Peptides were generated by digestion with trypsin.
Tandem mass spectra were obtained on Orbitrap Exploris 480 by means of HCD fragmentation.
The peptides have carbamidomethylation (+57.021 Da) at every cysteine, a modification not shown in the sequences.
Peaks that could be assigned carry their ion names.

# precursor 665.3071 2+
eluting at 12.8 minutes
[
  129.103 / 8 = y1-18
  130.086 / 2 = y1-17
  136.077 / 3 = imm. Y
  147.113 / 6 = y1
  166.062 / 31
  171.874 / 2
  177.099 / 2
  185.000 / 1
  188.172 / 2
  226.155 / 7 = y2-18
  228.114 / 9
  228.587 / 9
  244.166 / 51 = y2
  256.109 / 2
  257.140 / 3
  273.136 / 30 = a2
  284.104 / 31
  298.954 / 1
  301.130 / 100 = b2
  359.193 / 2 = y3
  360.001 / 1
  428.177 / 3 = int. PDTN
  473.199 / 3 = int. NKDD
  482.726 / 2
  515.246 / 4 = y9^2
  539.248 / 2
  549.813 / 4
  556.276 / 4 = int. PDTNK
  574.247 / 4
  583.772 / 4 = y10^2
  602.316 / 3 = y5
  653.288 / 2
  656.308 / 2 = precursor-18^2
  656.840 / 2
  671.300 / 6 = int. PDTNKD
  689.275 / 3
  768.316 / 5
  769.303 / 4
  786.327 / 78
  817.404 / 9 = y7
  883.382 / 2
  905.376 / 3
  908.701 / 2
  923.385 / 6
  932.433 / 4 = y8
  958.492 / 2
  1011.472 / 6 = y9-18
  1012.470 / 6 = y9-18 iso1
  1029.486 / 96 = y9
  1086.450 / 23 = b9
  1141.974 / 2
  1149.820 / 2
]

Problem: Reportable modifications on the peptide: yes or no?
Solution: Negative.

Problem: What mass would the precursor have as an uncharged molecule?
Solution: (m/z − 1.00728) × 2 = 1328.600 Da.

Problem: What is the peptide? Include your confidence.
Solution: YHPDTNKDDPK (confidence 99%)

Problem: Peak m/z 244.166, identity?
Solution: m/z 244.166: y2, the last 2 residues (PK), charge 1+.

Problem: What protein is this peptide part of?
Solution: DnaJ homolog subfamily A member 3, mitochondrial (DNAJA3, Q96EY1), residues 120 to 130.

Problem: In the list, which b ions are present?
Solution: b2 and b9.

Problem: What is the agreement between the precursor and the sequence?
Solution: The calculated m/z is 665.3071, so the error is 0.0 ppm.